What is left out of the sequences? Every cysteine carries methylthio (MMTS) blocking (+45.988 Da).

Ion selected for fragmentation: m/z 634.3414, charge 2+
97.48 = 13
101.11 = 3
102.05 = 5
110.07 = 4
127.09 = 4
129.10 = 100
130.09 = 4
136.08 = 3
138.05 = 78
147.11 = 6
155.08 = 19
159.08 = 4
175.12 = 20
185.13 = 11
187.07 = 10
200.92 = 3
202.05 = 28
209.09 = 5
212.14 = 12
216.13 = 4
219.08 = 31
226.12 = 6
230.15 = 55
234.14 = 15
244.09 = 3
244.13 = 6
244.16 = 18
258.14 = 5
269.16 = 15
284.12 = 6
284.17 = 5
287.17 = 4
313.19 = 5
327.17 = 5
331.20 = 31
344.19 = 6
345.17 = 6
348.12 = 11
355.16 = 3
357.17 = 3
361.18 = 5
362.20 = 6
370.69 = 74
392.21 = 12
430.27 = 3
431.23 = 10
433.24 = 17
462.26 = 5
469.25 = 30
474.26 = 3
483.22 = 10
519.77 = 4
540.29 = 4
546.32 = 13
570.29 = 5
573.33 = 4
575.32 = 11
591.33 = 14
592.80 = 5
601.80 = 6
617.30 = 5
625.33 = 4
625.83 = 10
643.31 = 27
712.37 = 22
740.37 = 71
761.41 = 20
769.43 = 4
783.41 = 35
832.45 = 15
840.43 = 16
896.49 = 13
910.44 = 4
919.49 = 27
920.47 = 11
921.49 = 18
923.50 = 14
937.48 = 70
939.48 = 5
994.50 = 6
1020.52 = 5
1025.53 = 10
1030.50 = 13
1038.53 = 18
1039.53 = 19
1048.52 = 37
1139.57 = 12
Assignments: 101.11 (a1) | 102.05 (imm E) | 110.07 (imm H) | 175.12 (y1) | 226.12 (b2-NH3) | 344.19 (a3) | 355.16 (b3-NH3) | 361.18 (y3) | 392.21 (y7(2+)) | 474.26 (y4) | 570.29 (y10(2+)) | 575.32 (y5) | 625.33 (prec-H2O(2+)) | 625.83 (prec-NH3(2+)) | 712.37 (y6) | 783.41 (y7) | 896.49 (y8) | 1025.53 (y9) | 1139.57 (y10)
Suggested sequence: KNEIAHTIGER (high)
Modified residues: none | Chemical formula: C53H90N18O18 | Error: +0.2 ppm | Share of listed intensity explained: 14% | Backbone bonds with an ion: 9 of 10 | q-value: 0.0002 | Protein match: Serine/threonine-protein kinase SCH9 (SCH9, P11792) | Position in protein: 451-461 | Taxon: Saccharomyces cerevisiae | Residues whose order the peaks leave open: G9-E10

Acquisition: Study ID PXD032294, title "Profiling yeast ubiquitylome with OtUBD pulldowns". Sample from Saccharomyces cerevisiae. Recorded for this sample: material: whole cell lysate, affinity pulldown eluate; medium: YPD; time: mid-exponential phase. Proteins were subjected to digestion with trypsin. The mass spectrometer used for acquisition was Q Exactive.